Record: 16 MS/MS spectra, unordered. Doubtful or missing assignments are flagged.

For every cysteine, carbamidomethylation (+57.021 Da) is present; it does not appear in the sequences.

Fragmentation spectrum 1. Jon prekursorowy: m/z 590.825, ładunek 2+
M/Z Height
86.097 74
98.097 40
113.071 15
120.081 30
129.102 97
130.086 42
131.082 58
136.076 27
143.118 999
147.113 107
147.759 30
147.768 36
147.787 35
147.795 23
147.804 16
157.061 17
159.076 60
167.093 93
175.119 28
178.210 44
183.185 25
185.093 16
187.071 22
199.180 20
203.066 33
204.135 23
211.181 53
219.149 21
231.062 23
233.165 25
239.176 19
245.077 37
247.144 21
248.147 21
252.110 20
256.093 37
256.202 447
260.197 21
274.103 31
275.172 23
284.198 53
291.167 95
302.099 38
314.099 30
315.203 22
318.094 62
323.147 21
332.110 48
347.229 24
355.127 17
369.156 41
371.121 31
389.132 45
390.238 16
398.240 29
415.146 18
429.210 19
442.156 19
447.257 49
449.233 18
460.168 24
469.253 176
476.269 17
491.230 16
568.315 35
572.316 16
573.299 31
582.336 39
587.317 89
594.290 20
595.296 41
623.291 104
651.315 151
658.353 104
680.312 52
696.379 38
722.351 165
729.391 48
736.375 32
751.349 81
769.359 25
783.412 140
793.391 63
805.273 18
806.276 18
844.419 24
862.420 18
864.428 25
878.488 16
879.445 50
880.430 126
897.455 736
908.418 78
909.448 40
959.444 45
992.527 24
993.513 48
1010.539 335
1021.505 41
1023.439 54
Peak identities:
y1 +K: 147.113
y2 +I: 260.197
y6: 783.412
y7 +N: 897.455
y7^2: 449.233
y8 +L: 1010.539
b2 +[+42.0106]-KL: 284.198
b3 +N: 398.240
y1-18: 129.102
y1-17: 130.086
y7-18: 879.445
y7-17: 880.430
y8-18: 992.527
y8-17: 993.513
b5-98: 568.315
a1: 143.118
a2: 256.202
imm L/I: 86.097
Sequences that fit:
1) [+42.0106]-KLNTS[+79.9663]RVIK (probable, 85%)
2) [+42.0106]-KLNT[+79.9663]SRVIK (unlikely, 15%)
Mods: acetylation on the N-terminus and phosphorylation on S5
Matched intensity: 50%
Cleavages seen: 5 of 8
Order taken from the database: T4-V7

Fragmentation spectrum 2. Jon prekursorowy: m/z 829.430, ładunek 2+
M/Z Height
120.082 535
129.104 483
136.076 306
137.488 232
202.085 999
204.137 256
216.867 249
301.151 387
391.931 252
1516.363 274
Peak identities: no assignments
Sequences that fit: unassigned

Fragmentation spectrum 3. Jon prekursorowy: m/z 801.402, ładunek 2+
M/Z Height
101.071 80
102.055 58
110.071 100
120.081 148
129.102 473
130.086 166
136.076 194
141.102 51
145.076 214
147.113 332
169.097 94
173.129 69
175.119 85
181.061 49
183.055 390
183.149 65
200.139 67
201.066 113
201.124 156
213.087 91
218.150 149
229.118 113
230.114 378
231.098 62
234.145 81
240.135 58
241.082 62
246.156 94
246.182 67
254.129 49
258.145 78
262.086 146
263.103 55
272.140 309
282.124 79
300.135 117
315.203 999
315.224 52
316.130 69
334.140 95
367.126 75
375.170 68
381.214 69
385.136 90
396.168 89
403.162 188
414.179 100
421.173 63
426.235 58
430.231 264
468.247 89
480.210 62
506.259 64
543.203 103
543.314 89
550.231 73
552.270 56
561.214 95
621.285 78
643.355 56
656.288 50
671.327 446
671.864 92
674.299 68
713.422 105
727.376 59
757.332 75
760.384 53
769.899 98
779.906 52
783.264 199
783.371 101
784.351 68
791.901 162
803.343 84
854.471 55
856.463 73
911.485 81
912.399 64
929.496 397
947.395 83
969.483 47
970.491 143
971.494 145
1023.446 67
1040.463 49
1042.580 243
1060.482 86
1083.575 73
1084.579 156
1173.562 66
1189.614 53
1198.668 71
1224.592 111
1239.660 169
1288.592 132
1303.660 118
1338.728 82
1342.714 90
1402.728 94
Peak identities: no assignments
Sequences that fit: no peptide assigned

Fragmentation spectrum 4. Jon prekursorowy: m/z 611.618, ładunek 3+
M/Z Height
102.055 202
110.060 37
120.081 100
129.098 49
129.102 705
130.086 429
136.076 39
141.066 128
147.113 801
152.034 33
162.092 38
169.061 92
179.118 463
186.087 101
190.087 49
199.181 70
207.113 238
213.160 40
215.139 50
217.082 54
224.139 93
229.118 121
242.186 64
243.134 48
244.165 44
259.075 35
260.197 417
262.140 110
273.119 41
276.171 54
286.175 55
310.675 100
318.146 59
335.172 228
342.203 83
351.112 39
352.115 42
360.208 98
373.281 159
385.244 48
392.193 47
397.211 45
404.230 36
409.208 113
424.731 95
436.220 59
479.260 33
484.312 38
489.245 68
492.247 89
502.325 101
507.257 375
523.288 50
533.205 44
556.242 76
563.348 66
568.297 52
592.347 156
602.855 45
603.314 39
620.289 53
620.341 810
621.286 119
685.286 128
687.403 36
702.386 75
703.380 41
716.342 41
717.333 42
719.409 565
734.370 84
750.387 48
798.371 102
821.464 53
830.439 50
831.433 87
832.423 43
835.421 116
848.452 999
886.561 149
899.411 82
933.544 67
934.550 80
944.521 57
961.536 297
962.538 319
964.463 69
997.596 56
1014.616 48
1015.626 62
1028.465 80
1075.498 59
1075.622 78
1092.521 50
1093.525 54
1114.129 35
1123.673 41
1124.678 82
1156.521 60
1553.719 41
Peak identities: no assignments
Sequences that fit: unknown

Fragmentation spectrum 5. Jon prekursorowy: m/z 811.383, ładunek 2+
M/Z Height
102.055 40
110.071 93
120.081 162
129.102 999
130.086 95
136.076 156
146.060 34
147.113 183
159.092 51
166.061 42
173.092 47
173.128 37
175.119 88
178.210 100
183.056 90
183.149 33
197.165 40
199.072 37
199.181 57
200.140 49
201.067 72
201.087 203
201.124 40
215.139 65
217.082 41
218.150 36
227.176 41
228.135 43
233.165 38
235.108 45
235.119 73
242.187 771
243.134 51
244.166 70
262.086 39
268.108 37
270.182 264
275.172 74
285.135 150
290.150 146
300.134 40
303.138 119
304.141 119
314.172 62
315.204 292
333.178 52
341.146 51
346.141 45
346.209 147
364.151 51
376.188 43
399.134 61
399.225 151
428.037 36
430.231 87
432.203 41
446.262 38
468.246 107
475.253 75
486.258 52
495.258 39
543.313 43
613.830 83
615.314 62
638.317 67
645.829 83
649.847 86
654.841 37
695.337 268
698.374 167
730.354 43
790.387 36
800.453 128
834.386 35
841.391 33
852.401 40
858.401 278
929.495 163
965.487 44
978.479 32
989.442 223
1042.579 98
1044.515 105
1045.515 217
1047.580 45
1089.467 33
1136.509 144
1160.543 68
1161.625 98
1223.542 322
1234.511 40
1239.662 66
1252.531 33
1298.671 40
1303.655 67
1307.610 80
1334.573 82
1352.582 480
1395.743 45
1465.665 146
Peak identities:
y1 +K: 147.113
y3 +GE: 333.178
y8: 989.442
y9 +F: 1136.509
b2 +KI: 242.187
b4 +N[+0.9840]E: 486.258
y1-18: 129.102
y1-17: 130.086
b4-18: 468.246
b5-18: 615.314
imm E: 102.055
imm F: 120.081
imm Y: 136.076
Sequences that fit:
1) KIN[+0.9840]EFIKN[+0.9840]Y[+79.9663]GGEK (likely, 70%)
2) KINEFIKN[+0.9840]Y[+79.9663]GGEK at M+1 (unlikely, 25%)

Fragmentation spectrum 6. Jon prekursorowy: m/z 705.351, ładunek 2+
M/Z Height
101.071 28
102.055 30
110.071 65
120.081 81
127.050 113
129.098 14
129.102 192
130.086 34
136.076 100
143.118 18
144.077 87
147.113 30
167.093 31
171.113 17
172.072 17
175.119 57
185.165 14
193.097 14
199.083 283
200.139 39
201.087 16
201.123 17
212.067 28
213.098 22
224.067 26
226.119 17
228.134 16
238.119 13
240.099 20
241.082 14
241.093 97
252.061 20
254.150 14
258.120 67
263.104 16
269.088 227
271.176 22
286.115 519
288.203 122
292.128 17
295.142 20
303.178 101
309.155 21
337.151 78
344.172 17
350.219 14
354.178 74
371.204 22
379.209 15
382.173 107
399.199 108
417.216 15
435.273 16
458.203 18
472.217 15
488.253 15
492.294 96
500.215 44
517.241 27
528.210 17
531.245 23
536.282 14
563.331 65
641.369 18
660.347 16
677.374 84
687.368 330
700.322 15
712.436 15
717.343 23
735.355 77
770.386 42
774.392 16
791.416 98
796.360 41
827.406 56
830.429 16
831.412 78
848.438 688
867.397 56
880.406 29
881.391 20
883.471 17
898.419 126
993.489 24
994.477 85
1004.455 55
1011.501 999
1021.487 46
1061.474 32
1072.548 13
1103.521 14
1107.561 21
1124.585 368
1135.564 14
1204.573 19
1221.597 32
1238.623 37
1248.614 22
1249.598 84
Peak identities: no assignments
Sequences that fit: no peptide assigned

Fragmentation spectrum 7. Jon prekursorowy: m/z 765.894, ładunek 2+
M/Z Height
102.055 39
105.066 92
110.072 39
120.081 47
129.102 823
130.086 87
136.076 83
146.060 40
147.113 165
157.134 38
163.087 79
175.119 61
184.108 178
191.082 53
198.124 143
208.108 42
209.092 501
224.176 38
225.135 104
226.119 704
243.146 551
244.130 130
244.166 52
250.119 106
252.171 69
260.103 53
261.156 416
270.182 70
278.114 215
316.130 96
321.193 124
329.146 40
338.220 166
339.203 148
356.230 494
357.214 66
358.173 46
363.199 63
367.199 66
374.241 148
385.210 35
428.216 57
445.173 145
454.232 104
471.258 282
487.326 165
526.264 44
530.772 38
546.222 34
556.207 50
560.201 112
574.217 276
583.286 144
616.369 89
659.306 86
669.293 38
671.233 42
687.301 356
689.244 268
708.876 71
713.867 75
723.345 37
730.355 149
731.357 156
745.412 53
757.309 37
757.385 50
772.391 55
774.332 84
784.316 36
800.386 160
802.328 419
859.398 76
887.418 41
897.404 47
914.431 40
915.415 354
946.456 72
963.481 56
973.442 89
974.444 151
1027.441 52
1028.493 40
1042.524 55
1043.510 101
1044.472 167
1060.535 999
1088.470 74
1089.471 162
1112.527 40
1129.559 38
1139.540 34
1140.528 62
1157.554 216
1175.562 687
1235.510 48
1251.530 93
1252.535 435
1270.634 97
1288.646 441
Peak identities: no assignments
Sequences that fit: no confident match

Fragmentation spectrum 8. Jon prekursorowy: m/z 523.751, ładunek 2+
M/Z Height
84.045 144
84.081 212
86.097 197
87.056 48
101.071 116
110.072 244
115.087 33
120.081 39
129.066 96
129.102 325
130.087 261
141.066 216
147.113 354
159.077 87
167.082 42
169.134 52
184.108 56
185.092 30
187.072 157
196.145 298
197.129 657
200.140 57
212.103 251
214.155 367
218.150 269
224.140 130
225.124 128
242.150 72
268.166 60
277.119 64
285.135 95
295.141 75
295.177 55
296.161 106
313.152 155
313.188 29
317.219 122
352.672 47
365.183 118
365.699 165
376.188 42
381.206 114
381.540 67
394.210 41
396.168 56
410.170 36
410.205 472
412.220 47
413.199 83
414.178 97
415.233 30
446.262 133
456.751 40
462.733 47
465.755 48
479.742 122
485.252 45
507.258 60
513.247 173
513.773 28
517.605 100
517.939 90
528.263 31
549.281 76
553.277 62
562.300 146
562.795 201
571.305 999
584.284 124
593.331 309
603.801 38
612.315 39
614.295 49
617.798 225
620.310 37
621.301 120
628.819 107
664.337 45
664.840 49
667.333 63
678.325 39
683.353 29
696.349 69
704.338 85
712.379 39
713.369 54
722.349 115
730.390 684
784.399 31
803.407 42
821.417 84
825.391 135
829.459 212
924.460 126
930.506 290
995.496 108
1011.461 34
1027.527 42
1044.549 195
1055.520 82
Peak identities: no assignments
Sequences that fit: no reliable match

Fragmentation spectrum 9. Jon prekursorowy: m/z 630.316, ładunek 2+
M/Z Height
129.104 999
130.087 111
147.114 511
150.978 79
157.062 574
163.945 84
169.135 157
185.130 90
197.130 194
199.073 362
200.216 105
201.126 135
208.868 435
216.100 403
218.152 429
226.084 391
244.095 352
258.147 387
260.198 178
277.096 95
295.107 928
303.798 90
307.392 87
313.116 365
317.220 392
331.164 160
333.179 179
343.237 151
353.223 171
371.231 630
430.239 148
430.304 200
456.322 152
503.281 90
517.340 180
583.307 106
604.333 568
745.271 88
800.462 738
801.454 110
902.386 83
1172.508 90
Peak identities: no assignments
Sequences that fit: unidentified

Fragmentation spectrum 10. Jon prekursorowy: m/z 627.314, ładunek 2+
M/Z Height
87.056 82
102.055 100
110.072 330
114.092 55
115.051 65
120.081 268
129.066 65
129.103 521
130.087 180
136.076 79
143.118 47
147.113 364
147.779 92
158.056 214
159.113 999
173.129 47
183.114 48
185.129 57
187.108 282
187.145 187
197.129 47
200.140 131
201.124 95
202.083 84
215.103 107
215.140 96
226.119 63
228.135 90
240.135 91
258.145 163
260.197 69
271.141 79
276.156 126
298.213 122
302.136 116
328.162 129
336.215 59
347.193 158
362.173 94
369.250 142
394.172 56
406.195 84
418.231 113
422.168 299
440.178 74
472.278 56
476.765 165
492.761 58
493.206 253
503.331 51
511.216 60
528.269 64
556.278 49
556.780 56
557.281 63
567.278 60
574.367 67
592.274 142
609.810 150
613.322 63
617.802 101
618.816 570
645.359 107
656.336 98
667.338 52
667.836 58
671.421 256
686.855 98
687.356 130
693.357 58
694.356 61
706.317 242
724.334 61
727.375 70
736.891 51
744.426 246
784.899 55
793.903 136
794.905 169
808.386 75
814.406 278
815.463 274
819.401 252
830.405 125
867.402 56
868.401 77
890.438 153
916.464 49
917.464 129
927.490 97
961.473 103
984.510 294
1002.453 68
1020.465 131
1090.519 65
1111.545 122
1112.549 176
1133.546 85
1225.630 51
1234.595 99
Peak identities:
y1 +K: 147.113
y7: 815.463
b2 +IS: 201.124
b3 +G: 258.145
y1-18: 129.103
y1-17: 130.087
b2-18: 183.114
b3-18: 240.135
a2: 173.129
imm E: 102.055
Sequences that fit:
1) ISGT[+79.9663]QPVEKSK (likely, 70%)
2) IS[+79.9663]GTQPVEKSK (unlikely, 20%)
3) ISGTQPVEKS[+79.9663]K (unlikely, 10%)

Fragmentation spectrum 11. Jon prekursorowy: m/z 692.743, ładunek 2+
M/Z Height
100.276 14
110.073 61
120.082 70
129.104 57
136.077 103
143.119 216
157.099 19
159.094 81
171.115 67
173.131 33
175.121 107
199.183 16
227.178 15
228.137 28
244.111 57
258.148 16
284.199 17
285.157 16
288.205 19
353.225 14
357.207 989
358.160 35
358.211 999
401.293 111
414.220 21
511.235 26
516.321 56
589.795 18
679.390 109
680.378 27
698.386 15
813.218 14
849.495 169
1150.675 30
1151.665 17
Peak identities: no assignments
Sequences that fit: not identified

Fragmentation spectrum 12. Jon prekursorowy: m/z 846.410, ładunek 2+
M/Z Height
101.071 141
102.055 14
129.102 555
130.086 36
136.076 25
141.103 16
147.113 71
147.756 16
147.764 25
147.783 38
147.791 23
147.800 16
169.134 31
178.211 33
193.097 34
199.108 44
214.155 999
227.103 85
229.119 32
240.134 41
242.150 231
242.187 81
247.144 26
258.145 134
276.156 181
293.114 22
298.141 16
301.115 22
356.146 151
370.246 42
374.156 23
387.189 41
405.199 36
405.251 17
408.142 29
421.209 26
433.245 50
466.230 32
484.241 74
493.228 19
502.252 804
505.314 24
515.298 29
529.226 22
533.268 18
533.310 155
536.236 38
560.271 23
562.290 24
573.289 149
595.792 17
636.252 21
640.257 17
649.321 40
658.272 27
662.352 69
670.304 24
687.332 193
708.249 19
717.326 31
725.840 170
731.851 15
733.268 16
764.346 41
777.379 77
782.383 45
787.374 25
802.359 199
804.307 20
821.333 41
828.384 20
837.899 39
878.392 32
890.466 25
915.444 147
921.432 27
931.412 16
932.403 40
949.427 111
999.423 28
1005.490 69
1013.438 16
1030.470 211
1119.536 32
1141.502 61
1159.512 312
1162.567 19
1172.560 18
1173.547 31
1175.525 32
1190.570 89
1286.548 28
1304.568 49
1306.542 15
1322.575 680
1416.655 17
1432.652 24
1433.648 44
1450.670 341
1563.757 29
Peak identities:
y1 +K: 147.113
y2 +E: 276.156
y10: 1322.575
b2 +KI: 242.187
b3 +Q: 370.246
b11: 1416.655
y1-18: 129.102
y1-17: 130.086
y2-18: 258.145
y10-18: 1304.568
y11-18: 1432.652
b10-98: 1190.570
b10-98^2: 595.792
b12-18^2: 764.346
precursor-17^2: 837.899
imm Q: 101.071
imm E: 102.055
Sequences that fit:
1) KIQDT[+79.9663]LQT[+79.9663]LSKEK (possible, 50%)
2) KIQDT[+79.9663]LQTLS[+79.9663]KEK (unlikely, 25%)
3) KIQDTLQT[+79.9663]LS[+79.9663]KEK (unlikely, 20%)

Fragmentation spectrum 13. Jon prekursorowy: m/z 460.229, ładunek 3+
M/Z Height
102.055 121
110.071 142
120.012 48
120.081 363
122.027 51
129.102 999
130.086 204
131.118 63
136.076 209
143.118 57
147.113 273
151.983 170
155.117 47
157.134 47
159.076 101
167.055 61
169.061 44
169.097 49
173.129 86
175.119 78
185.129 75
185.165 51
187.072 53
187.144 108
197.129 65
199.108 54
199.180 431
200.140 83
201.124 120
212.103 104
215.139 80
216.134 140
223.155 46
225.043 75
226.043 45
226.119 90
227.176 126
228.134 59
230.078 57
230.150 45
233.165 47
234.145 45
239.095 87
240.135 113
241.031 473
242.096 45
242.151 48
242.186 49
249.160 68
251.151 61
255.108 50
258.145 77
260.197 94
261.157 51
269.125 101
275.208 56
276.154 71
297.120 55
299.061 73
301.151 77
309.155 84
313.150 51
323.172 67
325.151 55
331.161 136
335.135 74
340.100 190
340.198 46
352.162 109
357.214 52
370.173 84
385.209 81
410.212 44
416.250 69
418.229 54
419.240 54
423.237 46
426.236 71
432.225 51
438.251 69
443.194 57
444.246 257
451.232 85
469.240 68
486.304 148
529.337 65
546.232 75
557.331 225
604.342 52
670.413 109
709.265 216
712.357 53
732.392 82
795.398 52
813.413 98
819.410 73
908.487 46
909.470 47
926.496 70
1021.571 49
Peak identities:
y1 +K: 147.113
y2 +K: 275.208
b2 +KS: 216.134
b3 +N[+0.9840]: 331.161
b5^2 +AL: 258.145
y1-18: 129.102
y1-17: 130.086
b2-17: 199.108
b3-18: 313.150
imm F: 120.081
imm Y: 136.076
Sequences that fit:
1) KSN[+0.9840]ALFY[+79.9663]QAKK (probable, 90%)
Mods: deamidation on N3 and phosphorylation on Y7
Matched intensity: 25%
Cleavages seen: 5 of 10
Order taken from the database: K1-S2, A4-L5, F6-A9

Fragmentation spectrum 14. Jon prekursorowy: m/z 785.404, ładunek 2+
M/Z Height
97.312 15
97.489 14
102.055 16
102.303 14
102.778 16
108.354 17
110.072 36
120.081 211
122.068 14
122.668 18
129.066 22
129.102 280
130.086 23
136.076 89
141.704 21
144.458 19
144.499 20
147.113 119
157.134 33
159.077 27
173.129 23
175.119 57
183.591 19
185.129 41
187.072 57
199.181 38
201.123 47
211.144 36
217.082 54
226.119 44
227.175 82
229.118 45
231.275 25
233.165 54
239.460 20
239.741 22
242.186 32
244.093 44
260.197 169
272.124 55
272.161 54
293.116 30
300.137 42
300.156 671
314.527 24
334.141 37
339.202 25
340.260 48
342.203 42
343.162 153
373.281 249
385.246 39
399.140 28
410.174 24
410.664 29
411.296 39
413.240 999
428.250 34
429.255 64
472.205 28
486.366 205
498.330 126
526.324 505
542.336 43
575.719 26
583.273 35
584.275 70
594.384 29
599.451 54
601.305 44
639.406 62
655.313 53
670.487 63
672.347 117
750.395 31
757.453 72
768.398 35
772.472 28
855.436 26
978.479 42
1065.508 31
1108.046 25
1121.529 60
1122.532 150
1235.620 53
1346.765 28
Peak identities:
y1 +K: 147.113
y2 +L: 260.197
y3 +I: 373.281
y4 +L: 486.366
b2 +LA: 185.129
b3 +N[+0.9840]: 300.156
b11^2: 655.313
y1-18: 129.102
y1-17: 130.086
y2-18: 242.186
a2: 157.134
a3: 272.161
internal LIL: 340.260
Sequences that fit:
1) LAN[+0.9840]NS[+79.9663]LKNM[+15.9949]LILK at M+1 (possible, 60%)
2) LAN[+0.9840]NS[+79.9663]LKN[+0.9840]M[+15.9949]LILK (unlikely, 15%)
3) LAN[+0.9840]N[+0.9840]S[+79.9663]LKNM[+15.9949]LILK (unlikely, 5%)

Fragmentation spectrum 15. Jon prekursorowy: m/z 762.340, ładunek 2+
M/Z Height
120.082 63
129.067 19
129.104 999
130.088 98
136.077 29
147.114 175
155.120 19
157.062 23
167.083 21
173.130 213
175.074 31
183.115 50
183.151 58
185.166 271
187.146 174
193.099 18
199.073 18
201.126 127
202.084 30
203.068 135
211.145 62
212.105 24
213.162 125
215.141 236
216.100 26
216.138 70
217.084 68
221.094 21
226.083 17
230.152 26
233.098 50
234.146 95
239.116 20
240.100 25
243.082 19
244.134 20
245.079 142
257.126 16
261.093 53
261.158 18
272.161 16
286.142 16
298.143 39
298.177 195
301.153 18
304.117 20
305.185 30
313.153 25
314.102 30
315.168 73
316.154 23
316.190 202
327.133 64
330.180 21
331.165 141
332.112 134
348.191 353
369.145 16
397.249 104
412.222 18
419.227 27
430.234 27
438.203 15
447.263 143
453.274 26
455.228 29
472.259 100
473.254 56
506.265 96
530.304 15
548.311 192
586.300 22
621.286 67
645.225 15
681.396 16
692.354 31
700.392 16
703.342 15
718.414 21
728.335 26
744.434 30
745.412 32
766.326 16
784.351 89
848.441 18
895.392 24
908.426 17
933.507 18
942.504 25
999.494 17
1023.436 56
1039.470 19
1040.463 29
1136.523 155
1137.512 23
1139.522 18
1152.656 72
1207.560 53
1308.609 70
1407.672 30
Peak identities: no assignments
Sequences that fit: no confident match

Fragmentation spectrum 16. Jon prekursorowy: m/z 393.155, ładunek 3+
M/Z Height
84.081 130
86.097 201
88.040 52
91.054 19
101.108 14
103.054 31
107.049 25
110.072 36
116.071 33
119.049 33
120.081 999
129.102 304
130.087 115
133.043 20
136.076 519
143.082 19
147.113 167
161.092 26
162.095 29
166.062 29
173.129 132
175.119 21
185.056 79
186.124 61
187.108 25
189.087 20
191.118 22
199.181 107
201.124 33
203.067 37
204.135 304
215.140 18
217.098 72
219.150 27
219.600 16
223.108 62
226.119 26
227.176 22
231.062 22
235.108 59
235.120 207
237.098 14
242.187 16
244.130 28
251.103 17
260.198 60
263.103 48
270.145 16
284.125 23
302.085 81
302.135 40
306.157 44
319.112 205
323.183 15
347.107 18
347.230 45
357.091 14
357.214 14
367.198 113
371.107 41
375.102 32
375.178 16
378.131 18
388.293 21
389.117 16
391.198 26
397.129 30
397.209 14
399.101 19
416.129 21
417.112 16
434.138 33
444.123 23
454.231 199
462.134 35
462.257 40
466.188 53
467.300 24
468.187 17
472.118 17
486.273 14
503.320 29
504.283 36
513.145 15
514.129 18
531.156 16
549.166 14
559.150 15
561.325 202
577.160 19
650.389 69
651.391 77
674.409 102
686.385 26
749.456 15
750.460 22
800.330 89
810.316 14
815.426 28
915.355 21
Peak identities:
y1 +P: 116.071
y2 +M[+15.9949]: 263.103
y3 +D: 378.131
b2 +KL: 242.187
b6: 800.330
b7 +D: 915.355
a1: 101.108
internal S[+79.9663]DEF: 559.150
imm K-17: 84.081
imm L/I: 86.097
imm D: 88.040
imm F: 120.081
Sequences that fit:
1) KLS[+79.9663]DEFDM[+15.9949]P (probable, 95%)
Mods: phosphorylation on S3 and oxidation on M8
Matched intensity: 25%
Cleavages seen: 4 of 8
Order taken from the database: K1-L2, S3-F6

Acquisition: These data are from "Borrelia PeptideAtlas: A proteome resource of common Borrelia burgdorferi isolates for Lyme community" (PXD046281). This sample is of Borreliella burgdorferi origin. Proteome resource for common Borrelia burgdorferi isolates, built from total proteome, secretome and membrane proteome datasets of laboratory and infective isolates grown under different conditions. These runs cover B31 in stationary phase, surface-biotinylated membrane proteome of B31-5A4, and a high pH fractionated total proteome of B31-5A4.